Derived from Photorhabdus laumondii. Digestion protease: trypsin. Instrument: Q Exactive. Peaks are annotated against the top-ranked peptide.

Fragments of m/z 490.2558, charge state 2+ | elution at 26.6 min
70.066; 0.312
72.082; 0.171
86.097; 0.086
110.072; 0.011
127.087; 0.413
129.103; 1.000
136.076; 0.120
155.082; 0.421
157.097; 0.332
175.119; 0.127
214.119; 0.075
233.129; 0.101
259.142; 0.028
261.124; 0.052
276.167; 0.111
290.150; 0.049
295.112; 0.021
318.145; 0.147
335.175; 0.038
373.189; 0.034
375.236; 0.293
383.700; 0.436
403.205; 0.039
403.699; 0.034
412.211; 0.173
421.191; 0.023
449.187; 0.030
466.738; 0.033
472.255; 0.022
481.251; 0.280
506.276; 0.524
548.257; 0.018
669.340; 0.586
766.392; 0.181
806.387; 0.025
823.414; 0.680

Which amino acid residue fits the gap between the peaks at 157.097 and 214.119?
The gap is 57.022, which matches glycine (G), residue mass 57.021.

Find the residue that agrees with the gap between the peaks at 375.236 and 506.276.
Gap 131.040: methionine (M), residue mass 131.040.

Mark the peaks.
175.119 [y1]; 276.167 [y2]; 375.236 [y3]; 506.276 [y4]; 669.340 [y5]; 335.175 [y5++]; 766.392 [y6]; 383.700 [y6++]; 823.414 [y7]; 412.211 [y7++]; 157.097 [b2]; 214.119 [b3]; 259.142 [y2-NH3]; 806.387 [y7-NH3]; 403.205 [y7-H2O++]; 403.699 [y7-NH3++]; 129.103 [a2]; 481.251 [precursor-H2O++]; 127.087 [int. GP-CO]; 155.082 [int. GP]; 233.129 [int. PY-CO]; 261.124 [int. PY]; 295.112 [int. YM]; 318.145 [int. GPY]; 449.187 [int. GPYM]; 70.066 [immonium P]; 72.082 [immonium V]; 136.076 [immonium Y]

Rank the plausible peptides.
GVGPYMVTR, 99%

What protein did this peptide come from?
3-oxoacyl-[acyl-carrier-protein] synthase 1 (fabB, A0A6L9JP37), residues 126 to 134.

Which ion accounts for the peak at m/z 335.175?
Identity of m/z 335.175: y5++ - the last 5 residues (YMVTR), charge 2+.

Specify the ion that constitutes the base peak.
mz=129.103; ion=a2; description=the first 2 residues (GV), charge 1+, minus CO